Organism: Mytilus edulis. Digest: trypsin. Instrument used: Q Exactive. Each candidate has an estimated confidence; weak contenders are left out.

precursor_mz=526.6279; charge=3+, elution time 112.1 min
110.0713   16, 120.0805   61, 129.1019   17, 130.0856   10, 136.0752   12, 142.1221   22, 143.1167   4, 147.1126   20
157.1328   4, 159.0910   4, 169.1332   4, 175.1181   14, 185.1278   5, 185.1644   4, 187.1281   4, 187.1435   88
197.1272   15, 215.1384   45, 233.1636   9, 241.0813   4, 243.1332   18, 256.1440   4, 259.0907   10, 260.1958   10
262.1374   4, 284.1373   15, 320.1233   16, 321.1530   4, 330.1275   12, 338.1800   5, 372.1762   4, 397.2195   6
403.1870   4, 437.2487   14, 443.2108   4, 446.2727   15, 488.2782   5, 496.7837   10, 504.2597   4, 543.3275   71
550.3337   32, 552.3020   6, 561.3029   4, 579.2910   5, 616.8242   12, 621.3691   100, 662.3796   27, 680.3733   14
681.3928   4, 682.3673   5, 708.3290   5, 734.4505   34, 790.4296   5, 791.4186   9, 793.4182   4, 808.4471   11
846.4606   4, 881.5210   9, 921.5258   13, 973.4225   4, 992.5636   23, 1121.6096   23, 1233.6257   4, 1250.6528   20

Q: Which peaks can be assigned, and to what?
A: y1 at 147.1126, y2 at 260.1958, y3 at 446.2727, y4 at 543.3275, y6 at 808.4471, y7 at 921.5258, y8 at 992.5636, y8^2 at 496.7837, y9 at 1121.6096, y9^2 at 561.3029, y10 at 1250.6528, y11^2 at 682.3673, b2 at 215.1384, y1-18 at 129.1019, y1-17 at 130.0856, y6-17 at 791.4186, y8-17^2 at 488.2782, y9-18^2 at 552.3020, y10-17 at 1233.6257, y10-18^2 at 616.8242, b2-18 at 197.1272, a2 at 187.1435, AL-28 internal at 157.1328, AL internal at 185.1278, EE-18 internal at 241.0813, IE internal at 243.1332, PW-28 internal at 256.1440, EE internal at 259.0907, PW internal at 284.1373, EEA internal at 330.1275, IEE internal at 372.1762, PWI internal at 397.2195, IEEA internal at 443.2108, immonium H at 110.0713, immonium W at 159.0910

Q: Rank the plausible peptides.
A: ITIEEALQHPWIK
Conf.: 99%